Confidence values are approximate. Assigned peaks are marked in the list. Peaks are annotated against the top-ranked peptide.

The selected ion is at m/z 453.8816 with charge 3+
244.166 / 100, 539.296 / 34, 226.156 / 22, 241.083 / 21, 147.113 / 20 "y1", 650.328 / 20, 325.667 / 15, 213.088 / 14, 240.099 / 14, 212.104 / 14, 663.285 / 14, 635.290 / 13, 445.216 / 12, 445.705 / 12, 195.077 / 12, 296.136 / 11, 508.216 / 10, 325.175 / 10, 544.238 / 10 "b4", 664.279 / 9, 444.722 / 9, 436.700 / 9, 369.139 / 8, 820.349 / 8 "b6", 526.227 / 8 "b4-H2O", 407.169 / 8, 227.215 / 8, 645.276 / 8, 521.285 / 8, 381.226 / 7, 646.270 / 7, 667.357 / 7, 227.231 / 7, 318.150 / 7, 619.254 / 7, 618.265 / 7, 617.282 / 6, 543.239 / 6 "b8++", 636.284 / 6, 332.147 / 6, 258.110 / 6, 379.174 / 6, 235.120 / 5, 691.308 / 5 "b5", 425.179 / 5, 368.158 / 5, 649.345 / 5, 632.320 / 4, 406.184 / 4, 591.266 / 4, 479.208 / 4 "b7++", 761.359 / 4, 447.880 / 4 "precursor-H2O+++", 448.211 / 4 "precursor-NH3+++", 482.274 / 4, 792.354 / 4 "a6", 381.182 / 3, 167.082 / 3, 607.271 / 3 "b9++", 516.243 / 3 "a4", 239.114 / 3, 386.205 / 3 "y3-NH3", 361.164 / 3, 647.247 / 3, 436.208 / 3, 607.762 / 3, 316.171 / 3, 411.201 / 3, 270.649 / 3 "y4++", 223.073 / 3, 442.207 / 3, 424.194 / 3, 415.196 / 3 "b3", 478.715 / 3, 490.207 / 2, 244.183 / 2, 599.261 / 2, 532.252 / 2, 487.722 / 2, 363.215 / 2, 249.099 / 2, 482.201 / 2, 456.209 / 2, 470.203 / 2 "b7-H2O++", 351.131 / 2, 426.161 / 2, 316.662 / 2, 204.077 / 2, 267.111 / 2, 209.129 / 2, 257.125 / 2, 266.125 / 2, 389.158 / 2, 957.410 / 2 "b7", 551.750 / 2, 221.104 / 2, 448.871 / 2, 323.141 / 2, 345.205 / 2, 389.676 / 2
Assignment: EREEFEHQQK
Est. probability: 0.80
Other contenders: none of these, probability 0.20
Measured neutral mass: 1358.623 Da

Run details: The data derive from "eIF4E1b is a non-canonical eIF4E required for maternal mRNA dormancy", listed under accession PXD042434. Taxon: Danio rerio. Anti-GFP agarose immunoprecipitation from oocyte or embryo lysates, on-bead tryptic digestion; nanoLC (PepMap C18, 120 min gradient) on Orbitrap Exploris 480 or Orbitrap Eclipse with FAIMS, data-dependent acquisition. The proteins underwent trypsin digestion. Spectra were acquired by HCD fragmentation.